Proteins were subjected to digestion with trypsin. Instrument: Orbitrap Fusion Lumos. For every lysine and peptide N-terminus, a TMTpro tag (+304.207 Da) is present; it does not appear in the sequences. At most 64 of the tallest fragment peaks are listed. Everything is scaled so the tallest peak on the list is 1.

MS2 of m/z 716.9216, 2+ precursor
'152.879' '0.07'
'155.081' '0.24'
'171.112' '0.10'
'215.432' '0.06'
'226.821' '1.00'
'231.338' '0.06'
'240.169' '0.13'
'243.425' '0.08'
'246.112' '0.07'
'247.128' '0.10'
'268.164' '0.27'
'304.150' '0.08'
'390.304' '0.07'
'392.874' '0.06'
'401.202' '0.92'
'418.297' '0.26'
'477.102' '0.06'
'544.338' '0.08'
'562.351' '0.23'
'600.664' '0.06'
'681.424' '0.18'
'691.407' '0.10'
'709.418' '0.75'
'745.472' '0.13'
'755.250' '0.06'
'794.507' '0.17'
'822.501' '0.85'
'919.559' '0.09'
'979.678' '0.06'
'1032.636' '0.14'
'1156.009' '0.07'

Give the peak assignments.
247.128 [y2 +ID], 304.150 [y3 +G], 401.202 [y4 +P], 418.297 [b1 +I], 562.351 [b3 +GS], 709.418 [b4 +F], 822.501 [b5 +I], 919.559 [b6 +P], 1032.636 [b7 +I], 544.338 [b3-18], 691.407 [b4-18], 390.304 [a1], 681.424 [a4], 794.507 [a5], 155.081 [internal-PG], 171.112 [internal-GI], 268.164 [internal-IPG]

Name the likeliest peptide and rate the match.
1. IGSFIPIPGID (very high)